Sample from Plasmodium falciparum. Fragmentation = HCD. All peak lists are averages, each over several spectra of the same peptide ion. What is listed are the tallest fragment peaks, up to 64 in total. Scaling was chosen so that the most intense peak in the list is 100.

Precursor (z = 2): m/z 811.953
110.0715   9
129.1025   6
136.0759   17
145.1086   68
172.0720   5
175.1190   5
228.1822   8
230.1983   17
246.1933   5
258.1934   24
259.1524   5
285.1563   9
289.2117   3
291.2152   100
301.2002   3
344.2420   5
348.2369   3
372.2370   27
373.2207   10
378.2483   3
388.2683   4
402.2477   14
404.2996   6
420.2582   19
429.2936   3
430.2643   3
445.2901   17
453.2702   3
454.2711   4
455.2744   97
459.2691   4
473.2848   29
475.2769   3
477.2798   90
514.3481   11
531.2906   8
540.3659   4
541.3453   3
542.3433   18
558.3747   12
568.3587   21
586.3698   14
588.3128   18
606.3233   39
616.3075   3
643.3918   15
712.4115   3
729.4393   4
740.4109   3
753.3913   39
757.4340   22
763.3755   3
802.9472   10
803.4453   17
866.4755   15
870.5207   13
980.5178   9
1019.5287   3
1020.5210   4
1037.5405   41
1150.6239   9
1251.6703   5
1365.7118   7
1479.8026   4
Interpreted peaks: 291.2152 (y1) | 420.2582 (y2) | 477.2798 (y3) | 606.3233 (y4) | 753.3913 (y5) | 866.4755 (y6) | 980.5178 (y7) | 1037.5405 (y8) | 1150.6239 (y9) | 1251.6703 (y10) | 1365.7118 (y11) | 258.1934 (b1) | 372.2370 (b2) | 473.2848 (b3) | 586.3698 (b4) | 643.3918 (b5) | 757.4340 (b6) | 870.5207 (b7) | 402.2477 (y2-H2O) | 459.2691 (y3-H2O) | 588.3128 (y4-H2O) | 1019.5287 (y8-H2O) | 1020.5210 (y8-NH3) | 455.2744 (b3-H2O) | 568.3587 (b4-H2O) | 740.4109 (b6-NH3) | 230.1983 (a1) | 344.2420 (a2) | 445.2901 (a3) | 558.3747 (a4) | 729.4393 (a6) | 802.9472 (prec-H2O²⁺) | 803.4453 (prec-NH3²⁺) | 172.0720 (internal GN) | 285.1563 (internal IGN) | 145.1086 (intact tag)
Potential peptides: {"[iTRAQ4plex]-LNTIGNLFEGEK[iTRAQ4plex]": "secure"}
Formula: C67[13C]6H119N17[15N]2O22